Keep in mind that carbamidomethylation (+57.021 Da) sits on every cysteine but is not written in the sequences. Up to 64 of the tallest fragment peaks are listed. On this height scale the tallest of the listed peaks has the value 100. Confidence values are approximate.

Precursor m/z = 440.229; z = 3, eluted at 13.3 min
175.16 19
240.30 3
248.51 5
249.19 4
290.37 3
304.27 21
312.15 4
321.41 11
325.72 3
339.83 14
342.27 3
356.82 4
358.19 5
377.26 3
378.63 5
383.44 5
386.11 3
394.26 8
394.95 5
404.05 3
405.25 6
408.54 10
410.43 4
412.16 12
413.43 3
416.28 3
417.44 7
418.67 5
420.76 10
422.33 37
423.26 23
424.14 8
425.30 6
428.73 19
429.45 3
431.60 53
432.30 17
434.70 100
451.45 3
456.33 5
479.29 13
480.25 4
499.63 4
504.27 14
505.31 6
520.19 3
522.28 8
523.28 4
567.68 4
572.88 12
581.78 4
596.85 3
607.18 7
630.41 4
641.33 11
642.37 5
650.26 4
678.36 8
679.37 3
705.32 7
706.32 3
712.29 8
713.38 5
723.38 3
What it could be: {"RGQHQAHSLER": 0.99}
Monoisotopic mass: 1317.6650 Da
Share of listed intensity explained: 27%
Bonds covered: 6 of 10
From protein: Myelin proteolipid protein (Plp1, P60202)
Location: 127-137
Species: Mus musculus
Precursor neutral mass: 1317.665 Da
Peptide ends: one end was not made by the enzyme
Peaks accounted for:
- y1, 175.16
- y4, 504.27
- y5, 641.33
- y5^2+, 321.41
- y7^2+, 420.76
- y10^2+, 581.78
- b3, 342.27
- b4, 479.29
- b6, 678.36
- b6^2+, 339.83
- b7^2+, 408.54
- y2 or b5^2+, 304.27
- b10^2+ or y10-18^2+, 572.88
- y4 13C, 505.31
- y5 13C, 642.37
- b6 13C, 679.37

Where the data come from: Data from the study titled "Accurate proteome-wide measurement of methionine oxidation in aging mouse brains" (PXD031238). This one is from Mus musculus. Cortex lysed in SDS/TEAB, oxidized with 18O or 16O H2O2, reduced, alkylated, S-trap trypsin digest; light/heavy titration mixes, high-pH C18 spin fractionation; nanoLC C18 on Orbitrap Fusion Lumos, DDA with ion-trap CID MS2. Conditions of this sample: strain: C57BL/6; material: brain cortex. The proteins had been digested by trypsin. Instrument = Orbitrap Fusion Lumos; fragmentation = CID. MS2 resolution: low (0.5 m/z tolerance).